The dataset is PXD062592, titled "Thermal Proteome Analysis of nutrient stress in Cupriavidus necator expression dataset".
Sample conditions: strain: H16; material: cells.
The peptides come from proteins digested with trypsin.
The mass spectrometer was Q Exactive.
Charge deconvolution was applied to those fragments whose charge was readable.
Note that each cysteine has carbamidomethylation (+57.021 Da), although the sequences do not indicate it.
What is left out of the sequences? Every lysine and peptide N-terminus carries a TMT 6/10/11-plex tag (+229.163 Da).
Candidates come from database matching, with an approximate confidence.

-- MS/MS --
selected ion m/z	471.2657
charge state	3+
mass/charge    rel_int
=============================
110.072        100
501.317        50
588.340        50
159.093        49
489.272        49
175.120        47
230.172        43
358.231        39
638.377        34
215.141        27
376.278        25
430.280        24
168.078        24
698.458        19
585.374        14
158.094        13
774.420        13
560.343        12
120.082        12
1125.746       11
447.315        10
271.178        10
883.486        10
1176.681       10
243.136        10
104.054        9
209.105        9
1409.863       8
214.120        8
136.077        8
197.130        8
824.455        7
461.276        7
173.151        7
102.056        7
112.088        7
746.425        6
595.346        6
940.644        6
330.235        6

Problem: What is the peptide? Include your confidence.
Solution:
1. QMVWHAAALR [very high, 99%]

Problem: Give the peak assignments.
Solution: 175.12 -> y1, 430.28 -> y4, 501.32 -> y5, 638.38 -> y6, 824.46 -> y7, 358.23 -> b1, 489.27 -> b2, 588.34 -> b3, 774.42 -> b4, 158.09 -> y1-NH3, 271.18 -> y2-NH3, 330.24 -> a1, 461.28 -> a2, 560.34 -> a3, 746.43 -> a4, 209.11 -> int HA, 214.12 -> int AAA, 104.05 -> imm. M, 110.07 -> imm. H, 112.09 -> imm. R-NH3, 159.09 -> imm. W, 230.17 -> intact tag

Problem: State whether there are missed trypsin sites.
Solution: There are none.

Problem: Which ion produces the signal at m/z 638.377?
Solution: That's y6 at m/z 638.377, in other words the last 6 residues (HAAALR), charge 1+.